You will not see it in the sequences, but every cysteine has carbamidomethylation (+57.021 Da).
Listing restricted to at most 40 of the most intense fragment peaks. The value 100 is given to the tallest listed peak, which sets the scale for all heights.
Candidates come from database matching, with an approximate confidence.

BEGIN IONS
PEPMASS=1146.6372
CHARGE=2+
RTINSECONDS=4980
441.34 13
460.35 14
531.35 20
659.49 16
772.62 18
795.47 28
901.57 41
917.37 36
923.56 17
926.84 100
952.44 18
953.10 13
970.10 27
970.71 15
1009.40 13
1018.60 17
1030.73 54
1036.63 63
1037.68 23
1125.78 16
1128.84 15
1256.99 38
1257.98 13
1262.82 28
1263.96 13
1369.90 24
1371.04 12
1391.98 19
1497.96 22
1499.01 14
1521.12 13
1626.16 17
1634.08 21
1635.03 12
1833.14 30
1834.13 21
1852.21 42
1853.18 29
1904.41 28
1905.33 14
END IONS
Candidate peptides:
#1 [+26.0157]-ITLSPEGAQLLLEEIQAALKE | 0.85
Calculated monoisotopic mass: 2291.2624 Da
Backbone bonds with an ion: 13 of 20
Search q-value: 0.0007
Taxon: Bacillus subtilis
Neutral mass: 2291.260 Da
Order not fixed by the main ion series: I1-L3, P5-E6, G7-A8, L19-E21
Annotated peaks: 460.35 [y4], 531.35 [y5], 659.49 [y6], 772.62 [y7], 901.57 [y8], 1030.73 [y9], 1256.99 [y11], 1369.90 [y12], 1497.96 [y13], 1626.16 [y15], 1852.21 [y17], 926.84 [y17^2], 970.10 [y18^2], 441.34 [b4], 795.47 [b8], 923.56 [b9], 1036.63 [b10], 1262.82 [b12], 1391.98 [b13], 1521.12 [b14], 1634.08 [b15], 1833.14 [b17], 1904.41 [b18], 1125.78 [y10-18], 1018.60 [b10-18], 1037.68 [b10 isotope], 1257.98 [y11 isotope], 1263.96 [b12 isotope], 1371.04 [y12 isotope], 1499.01 [y13 isotope], 1635.03 [b15 isotope], 1834.13 [b17 isotope], 1853.18 [y17 isotope], 1905.33 [b18 isotope]

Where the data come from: Species sampled: Bacillus subtilis subsp. subtilis str. 168. The sample: strain: 168 trp+; material: cells (intracellular proteins); extract: Lys-C digest; method: LTQ Orbitrap Elite, CID. Method used for fragmentation: CID. Expect fragment mass errors of up to 0.5 m/z.